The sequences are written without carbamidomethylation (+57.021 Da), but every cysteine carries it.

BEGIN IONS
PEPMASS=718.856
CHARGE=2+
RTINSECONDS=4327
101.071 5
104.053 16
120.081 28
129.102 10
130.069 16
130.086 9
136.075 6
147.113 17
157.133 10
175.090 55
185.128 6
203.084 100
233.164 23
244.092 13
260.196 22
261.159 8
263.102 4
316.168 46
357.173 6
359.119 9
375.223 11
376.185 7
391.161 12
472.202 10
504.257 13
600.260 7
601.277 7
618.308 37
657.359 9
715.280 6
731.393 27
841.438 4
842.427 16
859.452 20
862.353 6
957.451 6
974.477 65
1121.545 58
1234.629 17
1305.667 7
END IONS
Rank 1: MALFDQINEDIK
Assignment confidence: 99%
Molecular formula: C63H101N15O21S | Calculated mass: 1435.7017 Da | Explained intensity: 91% | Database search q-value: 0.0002 | From protein: YqeY family protein (PBR_2748, D8DZ35) | Taxon: Segatella baroniae | Precursor neutral mass: 1435.697 Da | Stretches of unproven order: N8-E9
Fragment assignments: imm Q = 101.071 | imm M = 104.053 | imm F = 120.081 | y1-H2O = 129.102 | y1-NH3 = 130.086 | y1 = 147.113 | internal AL-CO = 157.133 | a2 = 175.090 | internal AL = 185.128 | b2 = 203.084 | internal LF-CO = 233.164 | internal DQ = 244.092 | y2 = 260.196 | internal LF = 261.159 | internal FD = 263.102 | b3 = 316.168 | internal NED = 359.119 | y3 = 375.223 | internal LFD = 376.185 | internal FDQ = 391.161 | internal INED = 472.202 | y5-NH3 = 601.277 | y5 = 618.308 | y6 = 731.393 | y7-H2O = 841.438 | y7-NH3 = 842.427 | y7 = 859.452 | y8-NH3 = 957.451 | y8 = 974.477 | y9 = 1121.545 | y10 = 1234.629 | y11 = 1305.667

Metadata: The sample is from Segatella baroniae B14. Sample conditions: strain: B14; material: cells; medium: M2-B. The proteins underwent trypsin digestion. Setup: Q Exactive HF, HCD.